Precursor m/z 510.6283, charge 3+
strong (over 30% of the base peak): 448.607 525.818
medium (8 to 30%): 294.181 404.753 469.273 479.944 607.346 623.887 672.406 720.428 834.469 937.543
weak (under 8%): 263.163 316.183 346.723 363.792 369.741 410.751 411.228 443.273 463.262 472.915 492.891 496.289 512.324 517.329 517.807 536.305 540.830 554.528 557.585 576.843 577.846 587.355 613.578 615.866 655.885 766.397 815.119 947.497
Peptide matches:
#1 GEPGKKVNLAELFK	0.99
PTMs: none; Elemental formula: C70H116N18O20; Calculated monoisotopic mass: 1528.8613 Da; Mass error: +1.1 ppm; Cleavages seen: 6 of 13; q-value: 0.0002; Protein match: Peroxiredoxin-5, mitochondrial (Prdx5, P99029); Organism: Mus musculus; Residues whose order the peaks leave open: G1-E2, P3-V7, E11-L12, F13-K14
Fragment assignments: 294.181 = y2, 536.305 = y4, 607.346 = y5, 720.428 = y6, 834.469 = y7, 672.406 = y12²⁺, 448.607 = y12³⁺

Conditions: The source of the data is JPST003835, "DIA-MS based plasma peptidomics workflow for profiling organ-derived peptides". Sample from Mus musculus. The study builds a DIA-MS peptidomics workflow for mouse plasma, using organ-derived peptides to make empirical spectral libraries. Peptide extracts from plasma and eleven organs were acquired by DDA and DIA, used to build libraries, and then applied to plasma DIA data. Sample details: material: kidney; extract: endogenous peptide extract. Enzyme field: none; sample not digested. The spectra were recorded on timsTOF HT.